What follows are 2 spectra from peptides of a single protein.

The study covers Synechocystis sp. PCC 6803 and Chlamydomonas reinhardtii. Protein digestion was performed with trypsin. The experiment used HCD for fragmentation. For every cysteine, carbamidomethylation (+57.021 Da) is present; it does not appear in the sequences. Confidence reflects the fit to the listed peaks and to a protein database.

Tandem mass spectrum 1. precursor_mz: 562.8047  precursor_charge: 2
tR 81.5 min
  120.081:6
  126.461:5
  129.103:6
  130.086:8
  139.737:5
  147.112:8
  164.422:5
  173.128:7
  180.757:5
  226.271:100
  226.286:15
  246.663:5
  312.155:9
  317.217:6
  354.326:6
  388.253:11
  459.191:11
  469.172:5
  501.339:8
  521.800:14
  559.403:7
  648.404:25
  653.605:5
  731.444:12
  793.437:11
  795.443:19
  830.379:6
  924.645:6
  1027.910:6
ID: ESIM[Oxidation]FLAGIK 99%
Peak assignments: {"648.404": "y6", "795.443": "y7", "731.444": "y7-CH4SO", "459.191": "b4-H2O", "388.253": "y4", "312.155": "b3-H2O", "130.086": "y1-NH3", "501.339": "y5", "147.112": "y1", "129.103": "y1-H2O", "120.081": "F immonium", "317.217": "y3"}

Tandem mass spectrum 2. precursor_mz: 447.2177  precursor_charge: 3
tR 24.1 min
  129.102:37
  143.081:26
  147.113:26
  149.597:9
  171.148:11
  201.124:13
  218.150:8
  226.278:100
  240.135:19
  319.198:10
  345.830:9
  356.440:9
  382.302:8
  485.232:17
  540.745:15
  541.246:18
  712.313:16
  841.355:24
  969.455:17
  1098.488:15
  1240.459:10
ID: AAVEKEDYDTAK 99%
Peak assignments: {"129.102": "y1-H2O", "143.081": "b2", "147.113": "y1", "841.355": "y7", "541.246": "y9-H2O 2+ M+1", "969.455": "y8", "485.232": "y8 2+", "712.313": "y6", "540.745": "y9-H2O 2+", "1098.488": "y9", "201.124": "y2-NH3", "319.198": "y3", "218.150": "y2"}

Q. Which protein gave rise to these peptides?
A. Centrosomal protein of 104 kDa (CHLRE_10g431150v5, A0A2K3D9W0, Chlamydomonas reinhardtii).

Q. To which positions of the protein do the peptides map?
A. AAVEKEDYDTAK (253-264), ESIMFLAGIK (570-579).

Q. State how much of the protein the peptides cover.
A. 22 out of 862 residues (3%).